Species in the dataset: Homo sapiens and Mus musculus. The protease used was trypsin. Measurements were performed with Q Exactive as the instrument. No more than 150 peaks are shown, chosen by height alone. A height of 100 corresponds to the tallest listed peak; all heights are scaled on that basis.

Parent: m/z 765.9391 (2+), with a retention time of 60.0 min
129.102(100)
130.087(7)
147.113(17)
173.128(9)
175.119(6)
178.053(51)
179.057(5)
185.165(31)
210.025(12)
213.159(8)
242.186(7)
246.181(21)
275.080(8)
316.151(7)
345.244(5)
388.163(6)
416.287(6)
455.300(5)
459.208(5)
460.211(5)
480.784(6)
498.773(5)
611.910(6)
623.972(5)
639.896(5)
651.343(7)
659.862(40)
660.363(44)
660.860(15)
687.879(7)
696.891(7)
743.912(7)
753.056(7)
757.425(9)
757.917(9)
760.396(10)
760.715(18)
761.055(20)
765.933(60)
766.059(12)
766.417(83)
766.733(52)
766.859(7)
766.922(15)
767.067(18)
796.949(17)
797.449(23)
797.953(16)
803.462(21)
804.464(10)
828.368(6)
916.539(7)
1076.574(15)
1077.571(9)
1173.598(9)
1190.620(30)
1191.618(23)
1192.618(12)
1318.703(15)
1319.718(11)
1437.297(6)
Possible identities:
#1 VIKNC(cam)IAQTSAVVK [99%]
Modified residues: carbamidomethylation on C5
Molecular formula: C66H119N19O20S
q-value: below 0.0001
Residues the ladder does not order: V1-I2, A7-S10, A11-V12
Fragment assignments:
129.102	y1-H2O+
130.087	y1-NH3+
147.113	y1+
185.165	a2+
213.159	b2+
246.181	y2+
388.163	internal-NC(cam)I
416.287	y4+
455.300	b4+
651.343	y12-NH3++
659.862	y12++
660.363	y12++ iso1
660.860	y12++ iso2
757.425	precursor-NH3++
765.933	precursor++
803.462	y8+
804.464	y8+ iso1
916.539	y9+
1076.574	y10+
1077.571	y10+ iso1
1173.598	y11-NH3+
1190.620	y11+
1191.618	y11+ iso1
1192.618	y11+ iso2
1318.703	y12+